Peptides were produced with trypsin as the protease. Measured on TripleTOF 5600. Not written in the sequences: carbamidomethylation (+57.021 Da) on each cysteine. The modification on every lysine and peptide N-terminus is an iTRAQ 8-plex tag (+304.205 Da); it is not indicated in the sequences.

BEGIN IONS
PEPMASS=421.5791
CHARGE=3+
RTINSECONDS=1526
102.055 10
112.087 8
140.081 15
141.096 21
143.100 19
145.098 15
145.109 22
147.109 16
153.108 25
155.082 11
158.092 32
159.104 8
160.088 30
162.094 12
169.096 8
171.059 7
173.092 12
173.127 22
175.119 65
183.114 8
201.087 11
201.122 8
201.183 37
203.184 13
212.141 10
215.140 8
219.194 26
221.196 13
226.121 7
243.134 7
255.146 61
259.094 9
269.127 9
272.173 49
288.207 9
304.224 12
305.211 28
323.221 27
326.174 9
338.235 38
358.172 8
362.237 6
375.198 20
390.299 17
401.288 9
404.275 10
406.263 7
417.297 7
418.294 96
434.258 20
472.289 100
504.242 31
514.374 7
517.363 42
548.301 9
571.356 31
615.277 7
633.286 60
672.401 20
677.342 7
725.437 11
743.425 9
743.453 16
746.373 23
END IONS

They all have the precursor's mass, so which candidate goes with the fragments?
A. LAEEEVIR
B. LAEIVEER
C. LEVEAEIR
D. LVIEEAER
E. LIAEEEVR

Answer: D
Count of matched b and y ions: 3 for A, 2 for B, 3 for C, 7 for D and 2 for E.

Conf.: 0.99
Annotation:
- E immonium, 102.055
- R-NH3 immonium, 112.087
- y1-NH3+, 158.092
- y1+, 175.119
- intact tag, 305.211
- y3-NH3+, 358.172
- y3+, 375.198
- a1+, 390.299
- b1+, 418.294
- y4+, 504.242
- b2+, 517.363
- y5-H2O+, 615.277
- y5+, 633.286
- y6+, 746.373